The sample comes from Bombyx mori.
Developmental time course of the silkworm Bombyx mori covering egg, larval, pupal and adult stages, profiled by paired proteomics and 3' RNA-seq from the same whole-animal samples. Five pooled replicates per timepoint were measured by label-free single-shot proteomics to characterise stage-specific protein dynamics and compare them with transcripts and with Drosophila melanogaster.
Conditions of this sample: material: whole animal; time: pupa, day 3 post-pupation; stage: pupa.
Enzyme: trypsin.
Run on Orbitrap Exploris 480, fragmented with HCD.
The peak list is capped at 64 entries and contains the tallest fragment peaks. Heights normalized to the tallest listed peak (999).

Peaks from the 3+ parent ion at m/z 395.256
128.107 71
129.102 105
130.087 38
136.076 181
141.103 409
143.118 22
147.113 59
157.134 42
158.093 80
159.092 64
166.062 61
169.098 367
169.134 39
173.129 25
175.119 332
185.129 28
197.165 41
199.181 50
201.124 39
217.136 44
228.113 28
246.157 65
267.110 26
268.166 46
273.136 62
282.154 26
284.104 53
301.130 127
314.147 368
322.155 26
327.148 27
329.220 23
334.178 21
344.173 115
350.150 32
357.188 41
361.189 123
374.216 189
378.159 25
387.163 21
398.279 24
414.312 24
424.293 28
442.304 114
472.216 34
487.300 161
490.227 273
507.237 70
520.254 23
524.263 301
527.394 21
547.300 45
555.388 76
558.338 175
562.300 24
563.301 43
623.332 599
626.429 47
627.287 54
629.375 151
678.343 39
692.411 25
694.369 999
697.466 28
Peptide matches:
1) KTVLIAALQAR (0.99)
Modified residues: none
Elemental formula: C53H98N16O14
Theoretical neutral mass: 1182.7448 Da
Bonds covered: 8 of 10
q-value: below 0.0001
Source protein: Dolichyl-diphosphooligosaccharide--protein glycosyltransferase 48 kDa subunit (778504, A0FDQ5)
Position in protein: 216-226
Observed mass: 1182.746 Da
Order taken from the database: K1-V3
Peak assignments: 158.093 -> y1-NH3 | 175.119 -> y1 | 246.157 -> y2 | 329.220 -> b3 | 357.188 -> y3-NH3 | 374.216 -> y3 | 414.312 -> a4 | 424.293 -> b4-H2O | 442.304 -> b4 | 487.300 -> y4 | 527.394 -> a5 | 555.388 -> b5 | 558.338 -> y5 | 626.429 -> b6 | 629.375 -> y6 | 697.466 -> b7